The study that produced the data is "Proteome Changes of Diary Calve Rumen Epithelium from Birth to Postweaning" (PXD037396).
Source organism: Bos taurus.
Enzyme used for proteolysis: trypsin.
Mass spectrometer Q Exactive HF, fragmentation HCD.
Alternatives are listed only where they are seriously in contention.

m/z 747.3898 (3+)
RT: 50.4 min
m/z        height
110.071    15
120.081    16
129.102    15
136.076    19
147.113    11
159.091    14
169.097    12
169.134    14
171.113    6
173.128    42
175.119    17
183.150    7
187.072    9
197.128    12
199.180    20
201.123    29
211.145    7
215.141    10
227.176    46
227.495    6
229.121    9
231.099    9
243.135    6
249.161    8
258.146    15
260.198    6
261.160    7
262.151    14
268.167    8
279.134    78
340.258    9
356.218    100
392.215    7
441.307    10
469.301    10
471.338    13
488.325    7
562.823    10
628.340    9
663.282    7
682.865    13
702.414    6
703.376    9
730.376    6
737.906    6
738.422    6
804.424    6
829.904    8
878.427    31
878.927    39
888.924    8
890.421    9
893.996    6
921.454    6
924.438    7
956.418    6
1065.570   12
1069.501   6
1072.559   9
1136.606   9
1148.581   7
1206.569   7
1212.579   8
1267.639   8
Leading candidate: TVGLLPPQNIHISDEWYTR via the M+1 peak (90%)
Mods: none
Molecular formula: C102H155N27O30
Matched intensity: 28%
Observed mass: 2239.148 Da (M+1 peak)
Fragment ions:
- 110.071: Imm-H
- 136.076: Imm-Y
- 159.091: Imm-W
- 173.128: a2
- 175.119: y1
- 201.123: b2
- 258.146: b3
- 829.904: y13^2
- 878.427: y14^2
- 878.927: y14^2 iso1
- 956.418: y7
- 1069.501: y8
- 1206.569: y9